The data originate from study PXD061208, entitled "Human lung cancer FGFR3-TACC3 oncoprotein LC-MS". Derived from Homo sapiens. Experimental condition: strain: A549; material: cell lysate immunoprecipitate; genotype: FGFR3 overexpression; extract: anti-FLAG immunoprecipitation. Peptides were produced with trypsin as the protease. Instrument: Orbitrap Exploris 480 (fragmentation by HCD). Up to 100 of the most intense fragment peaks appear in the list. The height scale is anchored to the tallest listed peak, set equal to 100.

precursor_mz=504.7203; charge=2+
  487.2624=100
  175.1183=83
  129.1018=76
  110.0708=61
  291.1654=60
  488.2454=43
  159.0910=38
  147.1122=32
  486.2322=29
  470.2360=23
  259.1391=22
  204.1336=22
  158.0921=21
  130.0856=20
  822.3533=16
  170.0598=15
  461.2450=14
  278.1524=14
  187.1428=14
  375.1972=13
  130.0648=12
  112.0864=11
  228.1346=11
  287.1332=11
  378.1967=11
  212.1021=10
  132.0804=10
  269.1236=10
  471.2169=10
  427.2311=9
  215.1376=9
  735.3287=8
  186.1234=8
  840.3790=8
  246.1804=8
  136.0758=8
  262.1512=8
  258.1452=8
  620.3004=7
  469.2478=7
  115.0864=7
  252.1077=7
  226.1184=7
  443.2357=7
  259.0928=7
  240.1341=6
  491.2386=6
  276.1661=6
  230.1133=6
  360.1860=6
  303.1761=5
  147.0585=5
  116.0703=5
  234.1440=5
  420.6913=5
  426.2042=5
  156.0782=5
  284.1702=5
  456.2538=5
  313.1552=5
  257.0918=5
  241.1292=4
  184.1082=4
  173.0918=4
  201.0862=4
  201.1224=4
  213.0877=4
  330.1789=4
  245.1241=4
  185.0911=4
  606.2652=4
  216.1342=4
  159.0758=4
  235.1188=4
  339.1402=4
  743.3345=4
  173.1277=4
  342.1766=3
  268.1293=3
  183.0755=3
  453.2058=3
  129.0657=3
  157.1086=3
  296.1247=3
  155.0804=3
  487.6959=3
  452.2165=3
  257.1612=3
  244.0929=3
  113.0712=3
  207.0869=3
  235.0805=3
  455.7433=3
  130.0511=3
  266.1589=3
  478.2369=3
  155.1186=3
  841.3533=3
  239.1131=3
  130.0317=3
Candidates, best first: {"WSDNQSSGK": "99%"}
Mods: none
Matched intensity: 30%
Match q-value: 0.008
Species: Homo sapiens
Precursor neutral mass: 1007.426 Da
Order not fixed by the main ion series: N4-Q5
Assignments:
ion	m/z
y_1	147.1122
y_2	204.1336
y_3	291.1654
y_4	378.1967
y_6	620.3004
y_7	735.3287
y_8	822.3533
y_1-H2O	129.1018
y_1-NH3	130.0856
y_2-H2O	186.1234
y_4-H2O	360.1860
y_5-H2O	488.2454
immonium W	159.0910